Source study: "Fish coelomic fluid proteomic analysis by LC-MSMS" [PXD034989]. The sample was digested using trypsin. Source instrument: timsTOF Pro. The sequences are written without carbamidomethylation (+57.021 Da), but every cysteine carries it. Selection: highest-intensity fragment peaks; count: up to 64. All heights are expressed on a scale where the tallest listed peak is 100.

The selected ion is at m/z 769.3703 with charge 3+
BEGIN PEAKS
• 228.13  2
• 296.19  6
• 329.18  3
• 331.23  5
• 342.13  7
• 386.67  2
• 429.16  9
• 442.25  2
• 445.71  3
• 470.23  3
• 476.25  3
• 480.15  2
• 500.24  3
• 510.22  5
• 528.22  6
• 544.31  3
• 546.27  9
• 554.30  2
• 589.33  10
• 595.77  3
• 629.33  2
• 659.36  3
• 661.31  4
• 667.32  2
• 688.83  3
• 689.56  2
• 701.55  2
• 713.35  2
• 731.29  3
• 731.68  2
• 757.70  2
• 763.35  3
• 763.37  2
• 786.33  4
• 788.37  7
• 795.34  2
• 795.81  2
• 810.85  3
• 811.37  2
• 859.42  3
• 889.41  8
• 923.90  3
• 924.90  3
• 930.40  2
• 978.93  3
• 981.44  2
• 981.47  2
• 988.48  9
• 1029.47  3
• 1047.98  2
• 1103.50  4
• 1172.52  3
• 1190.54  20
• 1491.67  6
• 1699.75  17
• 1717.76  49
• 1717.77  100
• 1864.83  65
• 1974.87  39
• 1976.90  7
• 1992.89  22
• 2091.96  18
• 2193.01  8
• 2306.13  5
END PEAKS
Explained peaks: y4 at 546.27, y6 +QN at 788.37, y7 +T at 889.41, y8 +V at 988.48, y9 +D at 1103.50, y10 +S at 1190.54, y10++ at 595.77, y12++ +SV at 688.83, y13 +D at 1491.67, y15 +PE at 1717.77, y16 +F at 1864.83, y17 +Q at 1992.89, y18 +V at 2091.96, y19 +T at 2193.01, b5 at 589.33, y10-H2O at 1172.52, y15-H2O at 1699.75, y17-H2O at 1974.87, b3-H2O at 296.19, internal TVQ at 329.18, internal PEDS at 429.16, internal TVQF at 476.25
Proposed sequence: ITVQFPEDSVSDVTQNHFDK
Match probability: 0.99
Other possibilities: n/a
Modifications: none; Bonds covered: 13 of 19; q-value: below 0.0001; Measured neutral mass: 2305.089 Da